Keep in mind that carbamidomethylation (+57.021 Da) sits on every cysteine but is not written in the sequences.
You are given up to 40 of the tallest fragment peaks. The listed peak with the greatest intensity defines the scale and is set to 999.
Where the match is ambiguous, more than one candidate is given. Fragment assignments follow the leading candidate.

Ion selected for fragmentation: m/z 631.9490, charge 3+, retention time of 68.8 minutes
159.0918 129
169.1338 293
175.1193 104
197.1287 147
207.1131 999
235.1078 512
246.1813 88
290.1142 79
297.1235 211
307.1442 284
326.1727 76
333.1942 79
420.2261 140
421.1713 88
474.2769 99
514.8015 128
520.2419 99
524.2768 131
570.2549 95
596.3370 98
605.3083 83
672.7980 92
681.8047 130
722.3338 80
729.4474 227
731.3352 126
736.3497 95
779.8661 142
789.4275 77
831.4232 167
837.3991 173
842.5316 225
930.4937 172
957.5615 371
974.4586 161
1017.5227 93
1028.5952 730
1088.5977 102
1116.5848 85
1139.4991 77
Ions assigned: y2+ +CK = 307.14; y3+ +I = 420.23; y5+ +AN = 605.31; y6+ +M = 736.35; y7+ +T = 837.40; y8+ +H = 974.46; y11++ +ECV = 681.80; y12++ +V = 731.34; y13++ +P = 779.87; y13+++ = 520.24; y2-NH3+ = 290.11; y11-H2O++ = 672.80; y12-H2O++ = 722.33; internal PVE = 326.17
Peptide: GDYPVECVHTMANICK (99%)
Modified residues: only the fixed ones
Elemental formula: C79H124N22O26S3
Error: +1.7 ppm
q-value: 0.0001
Measured neutral mass: 1892.825 Da
Apparently also in the isolation window: AYADLVRPMVK (2+, m/z 631.85): b2+ = 235.11; y2+ = 246.18; b4+ = 421.17; y4+ = 474.28; y6+ = 729.45; b7+ = 789.43; y7+ = 842.53; y8+ = 957.56; b9+ = 1017.52; y9+ = 1028.60; b10+ = 1116.58

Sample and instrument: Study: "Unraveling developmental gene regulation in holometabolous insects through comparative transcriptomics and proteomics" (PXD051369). Sampled organism(s): Bombyx mori. The enzyme used for digestion was trypsin. Fragment spectra were generated by HCD and measured on Orbitrap Exploris 480.